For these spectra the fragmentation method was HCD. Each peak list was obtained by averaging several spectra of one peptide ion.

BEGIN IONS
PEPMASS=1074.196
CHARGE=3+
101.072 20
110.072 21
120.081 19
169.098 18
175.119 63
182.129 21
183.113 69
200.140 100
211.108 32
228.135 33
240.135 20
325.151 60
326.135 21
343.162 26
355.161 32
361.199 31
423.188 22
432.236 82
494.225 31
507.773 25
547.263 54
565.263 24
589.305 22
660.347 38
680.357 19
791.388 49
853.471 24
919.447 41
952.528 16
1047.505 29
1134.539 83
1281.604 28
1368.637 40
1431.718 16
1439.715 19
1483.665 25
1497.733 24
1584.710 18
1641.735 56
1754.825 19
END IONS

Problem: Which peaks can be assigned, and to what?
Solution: y1 = 175.119 | y2 = 361.199 | y3 = 432.236 | y4 = 547.263 | y5 = 660.347 | y6 = 791.388 | y7 = 919.447 | y8 = 1047.505 | y9 = 1134.539 | y10 = 1281.604 | y11 = 1368.637 | y12 = 1483.665 | y13 = 1584.710 | y14 = 1641.735 | y15 = 1754.825 | y26^2 = 1439.715 | b2 = 228.135 | b3 = 343.162 | b2-NH3 = 211.108 | b3-H2O = 325.151 | b3-NH3 = 326.135 | b4-NH3 = 423.188 | b5-NH3 = 494.225 | b6-NH3 = 565.263 | b10-H2O^2 = 507.773 | b11-H2O^2 = 589.305 | a1 = 101.072 | a2 = 200.140 | int PA = 169.098 | int PAA = 240.135 | int DPAA = 355.161 | H immonium = 110.072 | F immonium = 120.081

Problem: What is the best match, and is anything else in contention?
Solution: QVDPAALTVHYVTALGTDSFSQQMLDAWR (confidence 99%)

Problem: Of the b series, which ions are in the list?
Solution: b2 and b3.